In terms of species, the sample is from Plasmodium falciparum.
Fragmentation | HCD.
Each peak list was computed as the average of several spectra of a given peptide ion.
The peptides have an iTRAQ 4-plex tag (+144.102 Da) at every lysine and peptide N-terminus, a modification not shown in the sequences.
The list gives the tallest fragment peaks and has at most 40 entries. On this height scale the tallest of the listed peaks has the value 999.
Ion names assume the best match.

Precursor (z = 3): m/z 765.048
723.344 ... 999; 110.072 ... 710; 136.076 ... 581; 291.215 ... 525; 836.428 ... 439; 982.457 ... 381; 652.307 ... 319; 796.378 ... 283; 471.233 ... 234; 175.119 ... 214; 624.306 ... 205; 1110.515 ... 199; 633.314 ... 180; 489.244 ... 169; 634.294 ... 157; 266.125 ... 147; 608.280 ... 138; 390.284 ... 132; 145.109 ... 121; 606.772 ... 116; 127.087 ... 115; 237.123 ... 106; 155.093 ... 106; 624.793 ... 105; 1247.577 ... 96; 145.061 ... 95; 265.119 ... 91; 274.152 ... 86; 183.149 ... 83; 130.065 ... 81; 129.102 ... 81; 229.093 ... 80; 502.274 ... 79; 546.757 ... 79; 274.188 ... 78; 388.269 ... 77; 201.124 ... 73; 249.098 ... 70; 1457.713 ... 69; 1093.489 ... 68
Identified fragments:
ion	m/z
b5	723.344
imm. H	110.072
imm. Y	136.076
b6	836.428
y7	982.457
b4	652.307
y6	796.378
b3-H2O	471.233
y1	175.119
a4	624.306
y8	1110.515
y5	633.314
b3	489.244
b4-H2O	634.294
int HQ	266.125
intact tag	145.109
int TY-CO	237.123
y9	1247.577
int TY	265.119
b1	274.152
int NN	229.093
y4	502.274
y2	274.188
y11	1457.713
y8-NH3	1093.489
Suggested sequence: ENTYAIPIHQWYMNNVR (secure)
Modified residues: only the fixed ones | Chemical formula: C101[13C]3H153N28[15N]O28S | Monoisotopic mass: 2292.1232 Da | Bonds covered: 13 of 16 | Order not shown by the fragments: N2-T3, P7-I8